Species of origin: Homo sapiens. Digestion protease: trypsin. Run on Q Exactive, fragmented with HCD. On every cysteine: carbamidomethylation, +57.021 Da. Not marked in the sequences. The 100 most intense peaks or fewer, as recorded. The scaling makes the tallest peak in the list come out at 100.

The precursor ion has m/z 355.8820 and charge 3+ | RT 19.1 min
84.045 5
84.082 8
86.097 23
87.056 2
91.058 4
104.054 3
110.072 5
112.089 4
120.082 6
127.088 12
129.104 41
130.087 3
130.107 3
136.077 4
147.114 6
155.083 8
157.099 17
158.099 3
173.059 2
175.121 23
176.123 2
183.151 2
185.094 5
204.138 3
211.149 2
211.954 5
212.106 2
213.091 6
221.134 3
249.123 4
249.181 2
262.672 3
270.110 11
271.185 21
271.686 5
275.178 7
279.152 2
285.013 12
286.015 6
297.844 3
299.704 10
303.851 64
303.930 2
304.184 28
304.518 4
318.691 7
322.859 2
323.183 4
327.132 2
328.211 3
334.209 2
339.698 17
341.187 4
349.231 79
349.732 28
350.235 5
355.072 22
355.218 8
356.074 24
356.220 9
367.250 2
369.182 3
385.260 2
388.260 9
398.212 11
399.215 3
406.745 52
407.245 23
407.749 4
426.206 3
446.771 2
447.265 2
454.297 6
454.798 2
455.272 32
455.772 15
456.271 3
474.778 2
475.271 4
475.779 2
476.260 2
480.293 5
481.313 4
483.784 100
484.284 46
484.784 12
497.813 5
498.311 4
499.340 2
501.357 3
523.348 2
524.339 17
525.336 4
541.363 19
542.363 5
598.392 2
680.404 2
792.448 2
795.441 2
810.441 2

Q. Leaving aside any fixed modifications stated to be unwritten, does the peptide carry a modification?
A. Nope.

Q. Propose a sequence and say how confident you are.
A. VGPDGVPLRR
Conf.: high, 99%
Competing matches: none in contention

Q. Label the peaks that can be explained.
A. 86.10 [imm(L/I)], 112.09 [imm(R-NH3)], 127.09 [internal GP-CO], 129.10 [a2], 130.11 [a2 iso1], 155.08 [internal GP], 157.10 [b2], 173.06 [internal DG], 175.12 [y1], 176.12 [y1 iso1], 185.09 [internal PD-CO], 213.09 [internal PD], 262.67 [y4-NH3++], 270.11 [internal GPD], 271.19 [y4++], 271.69 [y4++ iso1], 303.85 [y8+++], 304.18 [y8+++ iso1], 304.52 [y8+++ iso2], 322.86 [y9+++], 327.13 [internal GPDG], 341.19 [a4], 349.23 [y6++], 349.73 [y6++ iso1], 350.24 [y6++ iso2], 367.25 [internal PLR], 369.18 [b4], 406.75 [y7++], 407.25 [y7++ iso1], 407.75 [y7++ iso2], 426.21 [b5], 455.27 [y8++], 455.77 [y8++ iso1], 456.27 [y8++ iso2], 474.78 [y9-H2O++], 475.27 [y9-NH3++], 483.78 [y9++], 484.28 [y9++ iso1], 484.78 [y9++ iso2], 524.34 [y4-NH3], 541.36 [y4], 542.36 [y4 iso1]